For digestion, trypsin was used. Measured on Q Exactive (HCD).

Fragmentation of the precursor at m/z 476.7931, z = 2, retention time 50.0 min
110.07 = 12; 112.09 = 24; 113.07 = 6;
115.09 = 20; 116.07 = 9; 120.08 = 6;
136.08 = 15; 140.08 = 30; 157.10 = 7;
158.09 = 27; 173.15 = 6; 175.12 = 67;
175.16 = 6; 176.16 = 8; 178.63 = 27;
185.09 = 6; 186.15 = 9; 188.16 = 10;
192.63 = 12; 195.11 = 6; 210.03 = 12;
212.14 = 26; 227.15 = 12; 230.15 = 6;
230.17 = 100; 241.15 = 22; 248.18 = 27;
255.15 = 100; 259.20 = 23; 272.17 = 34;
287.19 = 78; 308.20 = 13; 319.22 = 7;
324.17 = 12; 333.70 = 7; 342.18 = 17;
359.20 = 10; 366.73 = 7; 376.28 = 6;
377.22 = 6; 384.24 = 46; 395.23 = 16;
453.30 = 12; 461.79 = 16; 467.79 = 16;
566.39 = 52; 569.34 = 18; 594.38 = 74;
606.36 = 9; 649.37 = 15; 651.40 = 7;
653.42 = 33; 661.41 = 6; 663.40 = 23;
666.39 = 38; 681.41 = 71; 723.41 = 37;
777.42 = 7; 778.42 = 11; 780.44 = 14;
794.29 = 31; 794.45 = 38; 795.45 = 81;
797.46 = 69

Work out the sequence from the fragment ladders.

The precursor sits at m/z 476.7931 with charge 2+, so the neutral mass is 951.572 Da.

y ions: C-terminus first, starting mass water plus a proton (19.018):
y1 175.12: +156.10 = R
y2 272.17: +97.05 = P
y3 359.20: +87.03 = S
y5 569.34: +210.14 = maybe L/I + P; order not shown
y6 666.39: +97.05 = P
MH+ - last y ion: 286.19 = G with the terminal +229.16

Start at 1.007 (a proton) and follow the b series from the N-terminus:
b1 287.19: +286.18 = G with the terminal +229.16
b2 384.24: +97.05 = P
b4 594.38: +210.14 = maybe L/I + P; order not shown
b5 681.41: +87.03 = S
From the final b ion to the full peptide (MH+, water subtracted): 253.16 = maybe P + R; order not shown

Reading, N- to C-terminus: [+229.1629]-GP<gap 210.14>SPR (unresolved stretches are given as masses).

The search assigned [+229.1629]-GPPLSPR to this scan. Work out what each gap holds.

210.14: PL, 210.137 by calculation
Calculated mass 951.570 Da; observed 951.572 Da.

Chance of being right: 98%
Fragment assignments:
- y2-NH3, 255.15
- cleaved tag, 230.17
- b1, 287.19
- b4, 594.38
- b5, 681.41
- y1, 175.12
- a4, 566.39
- b2, 384.24
- y6, 666.39
- y2, 272.17
- a5, 653.42
- y1-NH3, 158.09
- Imm-R-NH3, 112.09
- a1, 259.20
- b5-H2O, 663.40
- y5, 569.34
- y3-NH3, 342.18
- precursor-H2O 2+, 467.79
- int(PPLS), 395.23
- y6-NH3, 649.37
- int(PPL), 308.20
- a3, 453.30
- y3, 359.20
- y6 2+, 333.70
- int(SP-CO), 157.10
- int(PP), 195.11
- int(SP), 185.09